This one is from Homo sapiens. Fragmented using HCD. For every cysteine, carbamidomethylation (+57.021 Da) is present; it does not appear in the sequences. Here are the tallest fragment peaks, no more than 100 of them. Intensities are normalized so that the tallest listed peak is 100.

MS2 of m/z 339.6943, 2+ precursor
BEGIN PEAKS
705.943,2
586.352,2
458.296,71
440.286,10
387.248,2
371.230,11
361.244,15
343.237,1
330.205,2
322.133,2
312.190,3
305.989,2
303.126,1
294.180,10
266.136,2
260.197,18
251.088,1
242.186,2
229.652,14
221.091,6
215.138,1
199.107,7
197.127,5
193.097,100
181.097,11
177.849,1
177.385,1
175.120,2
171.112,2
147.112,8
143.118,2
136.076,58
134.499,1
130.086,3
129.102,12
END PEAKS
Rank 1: GYPTLK
P(correct): 0.45
Also possible: GYPTIK, probability 0.45
I/L variants: identical fragment masses.
Ion assignments for the first candidate: a2 at 193.097 | y4 at 458.296 | Imm-Y at 136.076 | y2 at 260.197 | y3 at 361.244 | y4(2+) at 229.652 | y1-H2O at 129.102 | PT-H2O internal at 181.097 | y4-H2O at 440.286 | PTL-H2O internal at 294.180 | y1 at 147.112 | PT internal at 199.107 | b2 at 221.091 | TL-H2O internal at 197.127 | y1-NH3 at 130.086 | PTL internal at 312.190 | y2-H2O at 242.186 | PT-CO internal at 171.112 | y3-H2O at 343.237 | TL internal at 215.138